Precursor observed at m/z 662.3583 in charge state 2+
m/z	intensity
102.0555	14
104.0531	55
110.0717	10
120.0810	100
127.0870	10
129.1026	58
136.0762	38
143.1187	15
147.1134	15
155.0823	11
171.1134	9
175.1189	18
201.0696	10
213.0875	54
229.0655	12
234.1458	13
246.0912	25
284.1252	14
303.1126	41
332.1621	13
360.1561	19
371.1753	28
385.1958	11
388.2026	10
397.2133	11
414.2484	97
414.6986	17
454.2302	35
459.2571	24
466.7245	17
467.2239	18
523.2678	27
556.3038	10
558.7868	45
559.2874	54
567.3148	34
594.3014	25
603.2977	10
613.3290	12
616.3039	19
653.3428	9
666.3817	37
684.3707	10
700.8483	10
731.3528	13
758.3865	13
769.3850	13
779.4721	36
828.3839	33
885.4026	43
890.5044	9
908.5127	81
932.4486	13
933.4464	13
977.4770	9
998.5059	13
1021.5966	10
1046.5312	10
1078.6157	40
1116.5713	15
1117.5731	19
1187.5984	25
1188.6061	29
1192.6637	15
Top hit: MNGIEIVLGYSK (50%); alternatively MNGIEIVIGYSK (50%)
Leucine and isoleucine cannot be told apart here.
Labelled peaks, taking the likeliest candidate:
- y1, 147.1134
- y2, 234.1458
- y3, 397.2133
- y4, 454.2302
- y5, 567.3148
- y6, 666.3817
- y7, 779.4721
- y8, 908.5127
- y9, 1021.5966
- y10, 1078.6157
- y11, 1192.6637
- b2, 246.0912
- b3, 303.1126
- y1-H2O, 129.1026
- y8-H2O, 890.5044
- b2-NH3, 229.0655
- parent-H2O^2+, 653.3428
- E immonium, 102.0555
- M immonium, 104.0531
- Y immonium, 136.0762

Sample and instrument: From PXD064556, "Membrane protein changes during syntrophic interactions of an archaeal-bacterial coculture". Species listed for the study: Nitratidesulfovibrio vulgaris str. Hildenborough and Methanococcus maripaludis S2. The sample: treatment: monoculture; material: whole cells; medium: CCMA medium, anaerobic, 37 °C; time: stationary phase. Digestion was done with trypsin. Fragment spectra were generated by HCD and measured on Orbitrap Exploris 480.